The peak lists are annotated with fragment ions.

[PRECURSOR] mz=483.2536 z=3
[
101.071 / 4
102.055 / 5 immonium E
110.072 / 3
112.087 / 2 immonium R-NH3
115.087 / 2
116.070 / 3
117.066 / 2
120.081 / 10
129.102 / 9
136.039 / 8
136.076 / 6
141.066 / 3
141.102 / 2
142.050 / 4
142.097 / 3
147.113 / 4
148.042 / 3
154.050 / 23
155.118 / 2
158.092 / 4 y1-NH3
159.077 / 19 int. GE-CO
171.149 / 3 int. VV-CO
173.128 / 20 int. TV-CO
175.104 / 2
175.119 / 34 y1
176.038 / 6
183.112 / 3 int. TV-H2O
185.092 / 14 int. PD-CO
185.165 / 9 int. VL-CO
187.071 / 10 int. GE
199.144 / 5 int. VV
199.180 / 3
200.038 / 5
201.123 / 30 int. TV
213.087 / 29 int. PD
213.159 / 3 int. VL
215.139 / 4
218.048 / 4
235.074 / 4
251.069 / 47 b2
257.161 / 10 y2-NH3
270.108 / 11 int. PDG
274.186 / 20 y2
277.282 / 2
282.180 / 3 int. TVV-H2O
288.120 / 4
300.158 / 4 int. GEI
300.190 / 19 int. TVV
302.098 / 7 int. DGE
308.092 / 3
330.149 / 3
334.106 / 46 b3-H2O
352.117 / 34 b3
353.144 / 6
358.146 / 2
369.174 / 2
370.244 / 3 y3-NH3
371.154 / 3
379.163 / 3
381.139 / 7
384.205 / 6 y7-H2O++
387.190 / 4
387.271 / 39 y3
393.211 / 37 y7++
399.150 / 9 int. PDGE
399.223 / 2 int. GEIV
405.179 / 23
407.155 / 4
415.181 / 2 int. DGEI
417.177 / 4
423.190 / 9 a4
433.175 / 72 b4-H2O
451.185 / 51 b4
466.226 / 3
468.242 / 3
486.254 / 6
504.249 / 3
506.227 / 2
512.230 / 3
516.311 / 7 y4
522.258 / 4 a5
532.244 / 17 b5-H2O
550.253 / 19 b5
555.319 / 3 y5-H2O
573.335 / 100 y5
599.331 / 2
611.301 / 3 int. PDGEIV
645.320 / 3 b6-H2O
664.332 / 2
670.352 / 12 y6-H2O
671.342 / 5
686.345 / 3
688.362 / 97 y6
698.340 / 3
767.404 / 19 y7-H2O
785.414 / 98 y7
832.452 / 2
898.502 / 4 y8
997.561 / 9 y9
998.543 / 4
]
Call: SM[Dioxidation]TVVLPDGEIVR
Probability correct: 90%
Modified residues: dioxidation on M2 | Calculated monoisotopic mass: 1446.7388 Da | Mass error: +0.1 ppm | Backbone bonds with an ion: 11 of 12 | From protein: Putative glycolate oxidase, subunit GlcD (HMP0721_1530, E6MHP5) | Position in protein: 172-184 | Protein's organism: Pseudoramibacter alactolyticus | Order taken from the database: S1-M2

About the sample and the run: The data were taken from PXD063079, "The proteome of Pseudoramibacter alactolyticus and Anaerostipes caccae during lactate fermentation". Species in the dataset: Anaerostipes caccae and Pseudoramibacter alactolyticus. Sample conditions: material: cells; time: mid-exponential phase. Proteolysis was carried out with trypsin. The instrument in this experiment was Q Exactive; ions were fragmented by HCD.